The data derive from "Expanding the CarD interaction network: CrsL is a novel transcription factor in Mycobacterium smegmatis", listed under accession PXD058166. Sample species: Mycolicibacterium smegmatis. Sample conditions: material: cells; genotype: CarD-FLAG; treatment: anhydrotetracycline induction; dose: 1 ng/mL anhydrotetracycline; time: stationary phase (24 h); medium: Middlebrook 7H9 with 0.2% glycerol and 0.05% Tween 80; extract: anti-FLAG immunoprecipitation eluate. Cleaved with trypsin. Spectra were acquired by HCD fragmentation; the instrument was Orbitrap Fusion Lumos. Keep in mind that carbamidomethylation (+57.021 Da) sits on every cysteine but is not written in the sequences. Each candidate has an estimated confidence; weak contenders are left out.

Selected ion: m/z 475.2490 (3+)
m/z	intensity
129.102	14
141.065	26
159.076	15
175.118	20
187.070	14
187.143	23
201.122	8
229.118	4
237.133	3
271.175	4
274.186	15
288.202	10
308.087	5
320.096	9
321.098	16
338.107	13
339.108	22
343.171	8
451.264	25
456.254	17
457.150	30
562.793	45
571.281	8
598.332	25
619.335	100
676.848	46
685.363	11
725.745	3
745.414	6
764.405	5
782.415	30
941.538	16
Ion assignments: 619.335 (y10++); 676.848 (y11++); 562.793 (y9++); 782.415 (y6); 451.264 (y3); 598.332 (y4); 175.118 (y1); 456.254 (DLAR internal); 159.076 (a2); 187.070 (b2); 685.363 (y5); 288.202 (y2); 343.171 (ARD internal); 201.122 (DL-CO internal); 764.405 (y6-H2O); 271.175 (y2-NH3); 229.118 (DL internal)
Interpretation: ADLARDPSFYLR, 99%
PTMs: none | Share of listed intensity explained: 65% | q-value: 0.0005 | Protein match: Serine/threonine-protein kinase PknB (pknB, A0QNG1) | Protein positions: 44-55 | Protein's organism: Mycolicibacterium smegmatis | Neutral mass: 1422.725 Da